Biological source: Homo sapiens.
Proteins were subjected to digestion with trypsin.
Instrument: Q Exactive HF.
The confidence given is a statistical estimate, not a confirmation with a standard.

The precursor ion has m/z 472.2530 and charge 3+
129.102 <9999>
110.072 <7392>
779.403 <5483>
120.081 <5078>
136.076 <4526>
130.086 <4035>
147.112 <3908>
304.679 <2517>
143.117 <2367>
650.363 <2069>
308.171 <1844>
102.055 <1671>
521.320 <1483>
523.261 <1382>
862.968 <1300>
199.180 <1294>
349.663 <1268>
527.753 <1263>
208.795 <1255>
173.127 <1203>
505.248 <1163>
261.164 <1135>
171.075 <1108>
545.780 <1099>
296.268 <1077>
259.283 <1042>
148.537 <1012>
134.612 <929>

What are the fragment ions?
* 147.112 = y1 +K
* 521.320 = y4 +FRA
* 261.164 = y4++
* 650.363 = y5 +E
* 779.403 = y6 +E
* 308.171 = b3 +GLH
* 523.261 = b5 +QS
* 129.102 = y1-H2O
* 130.086 = y1-NH3
* 545.780 = y9-NH3++
* 505.248 = b5-H2O
* 143.117 = a2
* 102.055 = immonium E
* 110.072 = immonium H
* 120.081 = immonium F

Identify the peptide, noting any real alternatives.
GLHQSIEEFRAK
Reliability: almost certain, 99%

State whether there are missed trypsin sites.
Missed cleavages: 1; C-terminal to R10.

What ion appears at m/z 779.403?
What appears at m/z 779.403 is y6, namely the last 6 residues (EEFRAK), charge 1+.

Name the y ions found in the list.
y1, y4, y5 and y6.

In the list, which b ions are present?
b3 and b5.